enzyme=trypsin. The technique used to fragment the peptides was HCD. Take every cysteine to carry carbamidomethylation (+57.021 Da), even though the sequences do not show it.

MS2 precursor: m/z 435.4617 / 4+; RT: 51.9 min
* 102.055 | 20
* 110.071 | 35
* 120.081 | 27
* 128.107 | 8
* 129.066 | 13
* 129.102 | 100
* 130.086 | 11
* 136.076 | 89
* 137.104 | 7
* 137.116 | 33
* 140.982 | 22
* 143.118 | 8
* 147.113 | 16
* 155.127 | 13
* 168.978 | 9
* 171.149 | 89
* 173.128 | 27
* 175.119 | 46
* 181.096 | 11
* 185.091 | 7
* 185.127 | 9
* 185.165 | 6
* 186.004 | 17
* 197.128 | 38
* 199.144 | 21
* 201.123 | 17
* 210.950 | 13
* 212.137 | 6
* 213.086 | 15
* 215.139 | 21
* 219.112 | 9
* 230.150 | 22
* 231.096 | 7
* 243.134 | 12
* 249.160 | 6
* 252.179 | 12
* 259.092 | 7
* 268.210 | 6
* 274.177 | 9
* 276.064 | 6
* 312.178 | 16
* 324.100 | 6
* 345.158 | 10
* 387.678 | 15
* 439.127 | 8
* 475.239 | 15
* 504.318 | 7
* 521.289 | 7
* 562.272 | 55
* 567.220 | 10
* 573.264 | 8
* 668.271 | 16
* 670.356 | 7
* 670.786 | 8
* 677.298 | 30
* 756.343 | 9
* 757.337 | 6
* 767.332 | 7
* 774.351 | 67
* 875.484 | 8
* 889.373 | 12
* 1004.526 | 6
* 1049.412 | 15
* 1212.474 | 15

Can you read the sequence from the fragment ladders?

The precursor is at m/z 435.4617, its charge is 4+, and its neutral mass is 1737.818 Da.

For the y series, read from the C-terminus and start from water plus a proton (19.018):
y1 175.119: +156.101 = R
y2 312.178: +137.059 = H
y3 475.239: +163.061 = Y
y4 562.272: +87.033 = S
y5 677.298: +115.026 = D
y6 774.351: +97.053 = P
y7 889.373: +115.022 = D
y8 1049.412: +160.039 = C(+57.02)
y9 1212.474: +163.062 = Y
From the end of the y ladder to the whole peptide (MH+): 526.35 = a stretch of undetermined residues

These steps get as far as [gap 526.35]YCDPDSYHR, leaving the gaps open.

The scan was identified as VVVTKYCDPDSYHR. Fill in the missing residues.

VVVTK weighs 526.348, for the gap of 526.35.
The peptide's calculated mass is 1737.814 Da.

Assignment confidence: 99%
Peak labels:
175.119 y1
312.178 y2
475.239 y3
562.272 y4
677.298 y5
774.351 y6
387.678 y6^2
889.373 y7
1049.412 y8
1212.474 y9
670.786 y10^2
199.144 b2
756.343 y6-18
171.149 a2
173.128 internal VT-28
185.091 internal DP-28
201.123 internal VT
212.137 internal TK-18
213.086 internal DP
230.150 internal TK
276.064 internal CD
324.100 internal YC
439.127 internal YCD
567.220 internal KYCD
110.071 immonium H
136.076 immonium Y